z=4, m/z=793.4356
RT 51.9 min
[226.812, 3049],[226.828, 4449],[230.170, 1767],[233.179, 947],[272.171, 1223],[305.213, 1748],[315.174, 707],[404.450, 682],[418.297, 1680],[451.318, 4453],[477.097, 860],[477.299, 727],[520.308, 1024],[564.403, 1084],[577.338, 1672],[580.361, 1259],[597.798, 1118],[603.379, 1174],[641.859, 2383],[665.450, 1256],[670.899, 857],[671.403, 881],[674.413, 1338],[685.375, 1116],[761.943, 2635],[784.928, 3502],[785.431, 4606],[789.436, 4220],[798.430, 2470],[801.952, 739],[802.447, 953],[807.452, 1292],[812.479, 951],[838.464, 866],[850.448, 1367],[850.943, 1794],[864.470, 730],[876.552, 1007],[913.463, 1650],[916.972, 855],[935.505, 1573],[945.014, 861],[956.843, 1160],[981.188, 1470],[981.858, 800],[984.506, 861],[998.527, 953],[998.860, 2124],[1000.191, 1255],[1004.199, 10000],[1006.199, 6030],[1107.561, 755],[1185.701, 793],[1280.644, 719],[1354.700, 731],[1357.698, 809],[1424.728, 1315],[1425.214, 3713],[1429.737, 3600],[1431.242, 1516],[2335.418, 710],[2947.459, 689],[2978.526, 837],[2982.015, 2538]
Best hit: (+304.21)-K(+304.21)SEAEESQAMMAEQK(+304.21)EK(+304.21), 99%
Modified residues: a TMTpro tag on the N-terminus, a TMTpro tag on K1, a TMTpro tag on K15 and a TMTpro tag on K17
Error: +0.9 ppm
Explained intensity: 26%
Order taken from the database: K1-E3, A4-E5, Q8-A9, A12-K15
Fragment assignments: 305.213 [intact tag], 451.318 [y1], 477.299 [b3++], 577.338 [b5++], 580.361 [y2], 641.859 [b6++], 670.899 [y6++], 671.403 [y6++ M+1], 685.375 [b7++], 784.928 [b9++], 785.431 [b9++ M+1], 801.952 [y8++], 802.447 [y8++ M+1], 850.448 [b10++], 850.943 [b10++ M+1], 864.470 [b15+++], 945.014 [y11++]

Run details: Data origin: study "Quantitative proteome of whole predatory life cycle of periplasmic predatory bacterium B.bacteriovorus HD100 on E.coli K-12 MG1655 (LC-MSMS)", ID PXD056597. Species of origin: Bdellovibrio bacteriovorus HD100. Recorded for this sample: strain: HD100 and K-12 MG1655; material: cell pellet; genotype: wild type; medium: Ca/HEPES buffer. The protein sample was treated with trypsin for digestion. Instrument of acquisition: Orbitrap Fusion Lumos.